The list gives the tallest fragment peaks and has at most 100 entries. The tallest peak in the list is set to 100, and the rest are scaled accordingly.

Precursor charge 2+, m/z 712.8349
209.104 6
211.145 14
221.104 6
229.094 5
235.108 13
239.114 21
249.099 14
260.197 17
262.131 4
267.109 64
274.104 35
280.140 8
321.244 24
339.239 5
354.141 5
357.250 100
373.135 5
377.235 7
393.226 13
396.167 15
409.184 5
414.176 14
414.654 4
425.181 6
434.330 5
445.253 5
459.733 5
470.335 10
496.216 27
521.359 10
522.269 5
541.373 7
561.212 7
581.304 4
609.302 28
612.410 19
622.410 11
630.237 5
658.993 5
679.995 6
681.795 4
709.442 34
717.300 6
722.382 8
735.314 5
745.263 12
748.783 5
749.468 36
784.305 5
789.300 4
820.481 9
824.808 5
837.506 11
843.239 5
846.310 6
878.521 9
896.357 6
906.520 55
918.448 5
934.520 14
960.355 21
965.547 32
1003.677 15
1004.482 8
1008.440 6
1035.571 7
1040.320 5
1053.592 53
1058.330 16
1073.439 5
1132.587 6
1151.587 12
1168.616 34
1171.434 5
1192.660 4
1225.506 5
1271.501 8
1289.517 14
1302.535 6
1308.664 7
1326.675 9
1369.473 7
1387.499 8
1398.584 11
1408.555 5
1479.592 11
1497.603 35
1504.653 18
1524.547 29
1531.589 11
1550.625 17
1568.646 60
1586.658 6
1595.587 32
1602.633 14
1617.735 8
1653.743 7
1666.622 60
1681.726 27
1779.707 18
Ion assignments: y3 (321.244) | y4 (434.330) | y5 (521.359) | y6 (622.410) | y7 (709.442) | y8 (837.506) | b3 (274.104) | y8-NH3 (820.481) | y9-H3PO4 (906.520) | y10-H3PO4 (1053.592) | y11-H3PO4 (1168.616)
Assignment: SADFS[+79.9663]QSTSIGIK[+4.0251]
Probability: 99%
Competing matches: none in contention
Mods: phosphorylation on S5 and a SILAC label on K13 | Error: +1.3 ppm | Share of listed intensity explained: 19% | Protein: Fanconi anemia group I protein (FANCI, Q9NVI1) | Residues: 726-738 | Order not fixed by the main ion series: S1-D3, F4-S5, G11-K13

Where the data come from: Taxonomy: Homo sapiens. Digestion was done with trypsin. Spectra were acquired on Q Exactive HF-X. Charge deconvolution was applied to those fragments whose charge was readable.